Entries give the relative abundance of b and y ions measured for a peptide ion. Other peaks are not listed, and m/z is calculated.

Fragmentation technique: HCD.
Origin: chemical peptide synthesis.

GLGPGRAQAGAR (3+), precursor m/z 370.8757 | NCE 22
171.1128 6 (b2)
175.1190 1 (y1)
228.1343 2 (b3)
303.1775 1 (y3)
365.2094 6 (y7^2)
374.2146 1 (y4)
393.7201 6 (y8^2)
442.2465 16 (y9^2)
470.7572 100 (y10^2)
502.2732 1 (y5)
573.3104 1 (y6)

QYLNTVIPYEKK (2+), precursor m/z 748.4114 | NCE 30
147.1128 10 (y1)
275.2078 19 (y2)
292.1292 19 (b2)
404.2504 7 (y3)
405.2133 17 (b3)
519.2562 2 (b4)
546.3084 2 (y9^2)
567.3137 3 (y4)
602.8505 2 (y10^2)
620.3038 2 (b5)
664.3665 100 (y5)
719.3723 2 (b6)
777.4505 34 (y6)
876.5189 21 (y7)
977.5666 21 (y8)
1091.6095 30 (y9)
1204.6936 32 (y10)
1367.7570 2 (y11)

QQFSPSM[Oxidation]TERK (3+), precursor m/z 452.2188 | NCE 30
147.1128 5 (y1)
152.1106 1 (y2^2)
257.1244 4 (b2)
267.1557 1 (y4^2)
303.2139 8 (y2)
340.6734 5 (y5^2)
384.1895 9 (y6^2)
404.1928 1 (b3)
432.2565 9 (y3)
432.7158 100 (y7^2)
476.2318 43 (y8^2)
491.2249 3 (b4)
533.3042 26 (y4)
549.7661 16 (y9^2)
604.7719 3 (b10^2)
680.3396 13 (y5)
767.3716 19 (y6)
864.4244 11 (y7)
951.4564 1 (y8)

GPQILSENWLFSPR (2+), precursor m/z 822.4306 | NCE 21
155.0815 5 (b2)
175.1190 4 (y1)
272.1717 35 (y2)
283.1401 31 (b3)
359.2037 100 (y3)
396.2242 51 (b4)
506.2722 51 (y4)
509.3082 60 (b5)
596.3402 16 (b6)
619.3562 24 (y5)
725.3828 11 (b7)
745.3936 6 (y12^2)
793.9199 9 (y13^2)
805.4355 19 (y6)
839.4258 7 (b8)
919.4785 22 (y7)
1025.5051 9 (b9)
1048.5210 24 (y8)
1135.5531 89 (y9)
1138.5891 19 (b10)
1248.6372 53 (y10)
1285.6576 31 (b11)
1361.7212 18 (y11)
1372.6896 15 (b12)
1489.7798 3 (y12)

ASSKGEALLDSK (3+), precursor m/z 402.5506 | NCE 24
147.1128 10 (y1)
159.0764 15 (b2)
231.6316 12 (y4^2)
234.1448 40 (y2)
288.1736 5 (y5^2)
316.1559 4 (b7^2)
349.1718 24 (y3)
388.2134 3 (y7^2)
462.2558 64 (y4)
480.7717 8 (y9^2)
524.2877 59 (y10^2)
560.2675 14 (b6)
567.8037 100 (y11^2)
575.3399 14 (y5)
631.3046 46 (b7)
646.3770 7 (y6)
744.3887 17 (b8)
832.4411 15 (y8)

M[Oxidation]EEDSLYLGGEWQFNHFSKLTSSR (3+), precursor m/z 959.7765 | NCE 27
175.1190 6 (y1)
277.0853 31 (b2)
406.1279 23 (b3)
450.2307 9 (y4)
521.1548 20 (b4)
563.3148 9 (y5)
588.8096 4 (y10^2)
608.1868 10 (b5)
721.2709 10 (b6)
726.3731 6 (y12^2)
778.4418 9 (y7)
819.4128 10 (y13^2)
883.9341 4 (y14^2)
912.4448 23 (y15^2)
925.5101 7 (y8)
940.9556 100 (y16^2)
997.4976 50 (y17^2)
1062.5691 7 (y9)
1079.0293 76 (y18^2)
1135.5713 21 (y19^2)
1176.6119 11 (y10)
1179.0873 18 (y20^2)
1236.6007 37 (y21^2)
1301.1221 35 (y22^2)
1323.6804 5 (y11)
1451.7390 5 (y12)

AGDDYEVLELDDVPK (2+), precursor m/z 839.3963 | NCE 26
129.0659 4 (b2)
147.1128 4 (y1)
244.0928 12 (b3)
244.1656 71 (y2)
343.2340 10 (y3)
359.1198 31 (b4)
458.2609 10 (y4)
522.1830 21 (b5)
573.2878 20 (y5)
651.2256 31 (b6)
660.3401 1 (y11^2)
686.3719 31 (y6)
750.2941 30 (b7)
815.4146 58 (y7)
863.3781 12 (b8)
928.4986 100 (y8)
992.4207 9 (b9)
1027.5670 62 (y9)
1105.5048 3 (b10)
1156.6096 51 (y10)
1220.5317 1 (b11)
1319.6730 14 (y11)
1335.5587 4 (b12)
1549.7268 1 (y13)

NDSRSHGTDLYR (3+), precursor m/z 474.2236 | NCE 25
175.1190 13 (y1)
230.0771 19 (b2)
237.1088 1 (b4^2)
317.1092 1 (b3)
334.1741 2 (y5^2)
338.1823 11 (y2)
349.1543 60 (b6^2)
362.6848 2 (y6^2)
377.6650 39 (b7^2)
428.1888 22 (b8^2)
431.2143 8 (y7^2)
451.2664 41 (y3)
473.2103 4 (b4)
485.7023 40 (b9^2)
542.2443 12 (b10^2)
552.7809 8 (y9^2)
560.2423 8 (b5)
566.2933 41 (y4)
596.2969 100 (y10^2)
623.7760 4 (b11^2)
653.8104 76 (y11^2)
667.3409 27 (y5)
697.3012 9 (b6)
724.3624 71 (y6)
754.3227 1 (b7)
861.4213 1 (y7)
948.4534 1 (y8)

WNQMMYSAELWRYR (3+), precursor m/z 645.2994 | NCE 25
175.1190 5 (y1)
301.1295 14 (b2)
429.1881 11 (b3)
497.2669 3 (y7^2)
540.7829 11 (y8^2)
622.3146 27 (y9^2)
687.8348 40 (y10^2)
753.3550 61 (y11^2)
817.3843 100 (y12^2)
874.4058 64 (y13^2)
880.3896 7 (b13^2)

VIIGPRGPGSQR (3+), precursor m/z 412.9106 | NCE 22
175.1190 1 (y1)
213.1598 10 (b2)
326.2438 1 (b3)
379.2068 1 (y7^2)
383.2653 1 (b4)
427.7332 3 (y8^2)
447.2310 1 (y4)
456.2439 18 (y9^2)
512.7859 100 (y10^2)
569.3280 8 (y11^2)
601.3052 1 (y6)

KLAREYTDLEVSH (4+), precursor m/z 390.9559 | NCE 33
156.0768 100 (y1)
171.5922 1 (y3^2)
242.1863 2 (b2)
243.1088 40 (y2)
299.6872 1 (b5^2)
342.1772 17 (y3)
381.2189 4 (b6^2)
431.7427 5 (b7^2)
469.3245 1 (b4)
471.2198 9 (y4)
489.2562 28 (b8^2)
545.7982 2 (b9^2)
584.3038 1 (y5)
598.3671 2 (b5)
761.4304 1 (b6)
977.5051 7 (b8)

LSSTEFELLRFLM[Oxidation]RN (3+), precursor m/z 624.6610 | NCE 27
133.0608 1 (y1)
201.1234 21 (b2)
288.1554 1 (b3)
389.2031 1 (b4)
426.7291 2 (y6^2)
483.2711 2 (y7^2)
518.2457 1 (b5)
539.8131 4 (y8^2)
604.3344 7 (y9^2)
677.8687 24 (y10^2)
696.3497 1 (y5)
742.3900 20 (y11^2)
792.9138 22 (y12^2)
836.4298 100 (y13^2)
879.9458 79 (y14^2)

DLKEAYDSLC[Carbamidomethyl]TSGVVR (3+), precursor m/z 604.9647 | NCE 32
175.1190 22 (y1)
229.1183 9 (b2)
274.1874 8 (y2)
309.6821 2 (y6^2)
357.2133 3 (b3)
373.2558 6 (y3)
389.6974 12 (y7^2)
418.1953 4 (b7^2)
430.2773 35 (y4)
461.7113 6 (b8^2)
486.2558 7 (b4)
517.3093 63 (y5)
557.2930 14 (b5)
618.3569 90 (y6)
720.3563 10 (b6)
778.3876 100 (y7)
835.3832 17 (b7)
891.4717 7 (y8)
922.4153 29 (b8)
978.5037 4 (y9)
1035.4993 10 (b9)